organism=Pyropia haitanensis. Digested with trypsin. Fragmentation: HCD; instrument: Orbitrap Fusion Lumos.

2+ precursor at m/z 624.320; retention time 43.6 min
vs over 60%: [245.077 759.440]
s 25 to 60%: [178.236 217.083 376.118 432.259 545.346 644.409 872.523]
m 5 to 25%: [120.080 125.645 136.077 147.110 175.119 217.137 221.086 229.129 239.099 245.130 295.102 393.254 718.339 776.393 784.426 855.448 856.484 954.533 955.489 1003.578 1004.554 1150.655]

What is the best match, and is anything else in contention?
DEMIDVIGVTR
Confidence: 0.99

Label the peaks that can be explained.
y1+ 175.119 | a2+ 217.083 | b2+ 245.077 | b3+ 376.118 | y4+ 432.259 | y5+ 545.346 | y6+ 644.409 | y7+ 759.440 | y8+ 872.523 | y9+ 1003.578

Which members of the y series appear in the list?
y1, y4, y5, y6, y7, y8 and y9.

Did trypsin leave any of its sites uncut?
Count: 0.

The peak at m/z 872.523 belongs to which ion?
Identity of m/z 872.523: y8+ - the last 8 residues (IDVIGVTR), charge 1+.

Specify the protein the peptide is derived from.
Uncharacterized protein (I4F81_005232, A0ACC3BXK9, Pyropia yezoensis), residues 211 to 221.